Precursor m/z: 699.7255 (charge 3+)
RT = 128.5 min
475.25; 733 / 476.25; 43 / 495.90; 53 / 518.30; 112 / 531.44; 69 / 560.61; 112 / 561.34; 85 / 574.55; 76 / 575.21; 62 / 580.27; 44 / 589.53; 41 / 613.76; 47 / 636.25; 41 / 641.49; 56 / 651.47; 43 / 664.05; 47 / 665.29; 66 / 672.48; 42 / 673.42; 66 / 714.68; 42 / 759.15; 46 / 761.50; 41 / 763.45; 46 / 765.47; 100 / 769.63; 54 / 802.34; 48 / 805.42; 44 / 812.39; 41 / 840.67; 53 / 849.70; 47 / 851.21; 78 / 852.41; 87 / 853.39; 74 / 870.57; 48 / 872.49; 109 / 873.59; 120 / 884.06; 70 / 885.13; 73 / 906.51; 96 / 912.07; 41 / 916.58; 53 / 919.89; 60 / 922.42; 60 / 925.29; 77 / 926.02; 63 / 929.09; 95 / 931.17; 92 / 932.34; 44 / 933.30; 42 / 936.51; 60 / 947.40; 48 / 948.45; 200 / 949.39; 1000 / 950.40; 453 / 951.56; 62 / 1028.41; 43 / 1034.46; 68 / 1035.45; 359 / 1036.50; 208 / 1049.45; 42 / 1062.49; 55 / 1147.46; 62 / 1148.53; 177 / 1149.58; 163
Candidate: VK[Label:2H(4)]LDDLLAYLPSDDSSLPK[Label:2H(4)] (0.90)
Precursor mass error: +2.6 ppm | Share of listed intensity explained: 51% | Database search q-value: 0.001 | Source protein: Conserved oligomeric Golgi complex subunit 1 (COG1, Q8WTW3) | Position in protein: 527-545 | Protein's organism: Homo sapiens | Order not fixed by the main ion series: V1-D5, L6-A8, D13-K19
Peak assignments: [(475.25, "y9²⁺"), (518.30, "b9²⁺ or y5-NH3"), (575.21, "b5"), (765.47, "y7"), (852.41, "y8"), (872.49, "b8"), (949.39, "y9"), (950.40, "y9 isotope"), (1035.45, "b9"), (1036.50, "b9 isotope"), (1062.49, "y10"), (1148.53, "b10")]

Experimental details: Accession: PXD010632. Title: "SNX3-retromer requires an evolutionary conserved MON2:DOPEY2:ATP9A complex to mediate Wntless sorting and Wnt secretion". Source species: Homo sapiens. SILAC-labelled (light/medium/heavy) RPE-1 cells lysed in NP40 buffer; GFP nanotrap immunoisolation; pooled beads eluted in LDS buffer; SDS-PAGE separation; LC-MS/MS on LTQ Orbitrap Velos. Recorded for this sample: strain: RPE-1; material: cell lysate; extract: GFP nanotrap immunoprecipitation; silac channels: GFP (light), GFP-SNX3 (medium), GFP-SNX12 (heavy). Cleavage enzyme: trypsin. Mass spectrometer: LTQ Orbitrap Velos. Fragmentation method: CID. Fragment tolerance: 0.5 m/z.